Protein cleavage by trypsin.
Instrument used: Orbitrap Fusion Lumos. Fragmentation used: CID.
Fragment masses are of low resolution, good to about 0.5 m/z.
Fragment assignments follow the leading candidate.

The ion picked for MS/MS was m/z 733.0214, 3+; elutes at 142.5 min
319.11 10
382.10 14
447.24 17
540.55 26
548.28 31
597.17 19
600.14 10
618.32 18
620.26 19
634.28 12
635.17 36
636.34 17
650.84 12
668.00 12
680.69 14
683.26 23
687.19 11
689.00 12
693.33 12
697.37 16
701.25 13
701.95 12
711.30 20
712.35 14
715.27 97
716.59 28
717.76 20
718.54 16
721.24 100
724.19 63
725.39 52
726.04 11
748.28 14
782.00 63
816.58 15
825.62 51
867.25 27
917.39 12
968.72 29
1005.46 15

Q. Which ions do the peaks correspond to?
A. {"y3+": 319.11, "y4+": 447.24, "y5+": 548.28, "b3+": 634.28, "y6+": 635.17, "y6+ M+1": 636.34, "a4+": 693.33, "b4+": 721.24, "y7+": 748.28, "b11++": 782.00, "b12-H2O++": 816.58, "b12++": 825.62, "b15++": 968.72, "y9+": 1005.46}

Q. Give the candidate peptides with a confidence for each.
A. (tmt)-QEFSDNELQELSTQGSR
Estimated confidence: very high
Alternatives: none

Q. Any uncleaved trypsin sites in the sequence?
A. There are none.

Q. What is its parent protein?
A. Clusterin (Clu, P05371), residues 23 to 39.

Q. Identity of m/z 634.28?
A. What appears at m/z 634.28 is b3+, namely the first 3 residues (QEF), charge 1+.

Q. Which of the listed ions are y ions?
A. y3, y4, y5, y6, y7 and y9.